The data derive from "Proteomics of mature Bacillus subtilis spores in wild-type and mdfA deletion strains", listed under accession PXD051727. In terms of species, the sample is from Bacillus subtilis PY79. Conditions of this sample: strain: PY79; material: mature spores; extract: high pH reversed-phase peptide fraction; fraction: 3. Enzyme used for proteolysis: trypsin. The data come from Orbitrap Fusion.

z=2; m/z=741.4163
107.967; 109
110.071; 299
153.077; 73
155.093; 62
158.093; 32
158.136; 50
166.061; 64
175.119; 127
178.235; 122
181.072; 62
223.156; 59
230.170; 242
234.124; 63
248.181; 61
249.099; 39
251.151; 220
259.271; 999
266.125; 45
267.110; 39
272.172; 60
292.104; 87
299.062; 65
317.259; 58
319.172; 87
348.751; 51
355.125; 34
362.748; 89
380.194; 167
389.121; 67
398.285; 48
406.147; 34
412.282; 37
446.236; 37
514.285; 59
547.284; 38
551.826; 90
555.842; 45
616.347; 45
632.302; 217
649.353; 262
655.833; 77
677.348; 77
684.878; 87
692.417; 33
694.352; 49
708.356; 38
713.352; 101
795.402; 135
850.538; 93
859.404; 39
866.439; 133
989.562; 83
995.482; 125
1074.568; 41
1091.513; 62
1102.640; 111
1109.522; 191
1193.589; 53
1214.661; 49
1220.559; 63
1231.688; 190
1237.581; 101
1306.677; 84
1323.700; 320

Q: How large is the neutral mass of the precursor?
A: 1480.818 Da. Working: subtract the proton mass 1.00728 from the m/z, then multiply by 2.

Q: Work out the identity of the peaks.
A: 175.119 -> y1 +R; 319.172 -> y3 +GS; 632.302 -> y6 +PSE; 989.562 -> y7 +K[TMT6plex]; 1102.640 -> y8 +L; 551.826 -> y8(2+); 1231.688 -> y9 +E; 616.347 -> y9(2+); 684.878 -> y10(2+) +H; 251.151 -> b2 +LH; 380.194 -> b3 +E; 850.538 -> b5 +LK[TMT6plex]; 158.093 -> y1-NH3; 1214.661 -> y9-NH3; 223.156 -> a2; 110.071 -> Imm-H; 230.170 -> cleaved tag

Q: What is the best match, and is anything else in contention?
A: LHELK[TMT6plex]PSEGSR [very high]

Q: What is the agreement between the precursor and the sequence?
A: We calculate m/z 741.4173, so the error is -1.4 ppm.

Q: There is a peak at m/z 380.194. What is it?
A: mz=380.194; ion=b3; description=the first 3 residues (LHE), charge 1+

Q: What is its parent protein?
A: Large ribosomal subunit protein uL15 (rplO, P19946), residues 3 to 13.

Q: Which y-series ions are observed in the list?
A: y1, y3, y6, y7, y8, y9 and y10.